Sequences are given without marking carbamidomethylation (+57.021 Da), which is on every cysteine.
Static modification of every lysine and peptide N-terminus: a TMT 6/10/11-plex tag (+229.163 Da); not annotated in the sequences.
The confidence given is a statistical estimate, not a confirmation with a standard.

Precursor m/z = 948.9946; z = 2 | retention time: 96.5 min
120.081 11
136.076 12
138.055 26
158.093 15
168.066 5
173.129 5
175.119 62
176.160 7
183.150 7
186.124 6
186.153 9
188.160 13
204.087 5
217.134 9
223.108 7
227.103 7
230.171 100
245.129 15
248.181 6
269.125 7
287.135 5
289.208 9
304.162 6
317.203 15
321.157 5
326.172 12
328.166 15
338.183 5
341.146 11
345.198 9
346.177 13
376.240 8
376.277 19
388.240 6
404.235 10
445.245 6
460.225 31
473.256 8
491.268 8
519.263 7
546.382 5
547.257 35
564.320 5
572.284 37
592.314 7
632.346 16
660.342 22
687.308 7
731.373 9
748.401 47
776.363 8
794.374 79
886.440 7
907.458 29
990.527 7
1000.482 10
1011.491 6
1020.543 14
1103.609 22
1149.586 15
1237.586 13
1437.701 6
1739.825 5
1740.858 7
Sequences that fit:
#1 SSSTSDILEPFTVER (99%)
Chemical formula: C79[13C]4H134N19[15N]O30
Theoretical neutral mass: 1895.9679 Da
Precursor mass error: +3.5 ppm
Bonds covered: 10 of 14
From protein: Ral GTPase-activating protein subunit alpha-1 (Ralgapa1, Q6GYP7)
Organism: Mus musculus
Annotation: 120.081: imm F, 158.093: y1-NH3, 175.119: y1, 217.134: int PF-CO, 227.103: int EP, 230.171: whole tag, 245.129: int PF, 287.135: y2-NH3, 289.208: a1, 304.162: y2, 317.203: b1, 328.166: int PFT-H2O, 346.177: int PFT, 376.240: a2, 404.235: b2, 445.245: int PFTV, 473.256: b3-H2O, 491.268: b3, 564.320: a4, 592.314: b4, 731.373: y6-NH3, 748.401: y6, 776.363: b6-H2O, 794.374: b6, 907.458: b7, 990.527: y8, 1020.543: b8, 1103.609: y9, 1149.586: b9

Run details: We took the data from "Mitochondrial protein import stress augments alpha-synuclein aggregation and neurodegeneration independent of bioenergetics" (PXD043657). The origin of the sample is Mus musculus. Recorded for this sample: material: spinal cord, Triton X-100 insoluble fraction; extract: 0.5% Triton X-100 insoluble fraction. Digested with trypsin. Instrument | Orbitrap Fusion Lumos.